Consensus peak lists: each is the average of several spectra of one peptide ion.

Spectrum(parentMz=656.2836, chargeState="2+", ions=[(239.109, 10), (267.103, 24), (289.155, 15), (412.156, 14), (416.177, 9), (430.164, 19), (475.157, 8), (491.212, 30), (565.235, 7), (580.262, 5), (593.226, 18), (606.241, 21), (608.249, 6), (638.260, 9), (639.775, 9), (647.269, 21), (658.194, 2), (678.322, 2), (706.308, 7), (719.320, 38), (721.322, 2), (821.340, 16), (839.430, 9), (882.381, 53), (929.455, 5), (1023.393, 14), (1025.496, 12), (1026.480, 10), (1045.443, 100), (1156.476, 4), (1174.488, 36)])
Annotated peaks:
y3 +GGR	289.16
y5 +SD	491.21
y6 +D	606.24
y7 +L	719.32
y8 +Y	882.38
y9 +Y	1045.44
y10 +E	1174.49
b2 +HE	267.10
b3 +Y	430.16
b4 +Y	593.23
b5 +L	706.31
b6 +D	821.34
b8 +SD	1023.39
y10-H2O	1156.48
b3-H2O	412.16
a2	239.11
a4	565.24
a5	678.32
parent-H2O++	647.27
Putative peptide: HEYYLDSDGGR
Confidence: 99%
Competing matches: none found
PTMs: none | Theoretical neutral mass: 1310.5527 Da | Order taken from the database: S7-D8, G9-R11

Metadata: Derived from Zea mays. Fragmentation mode: CID.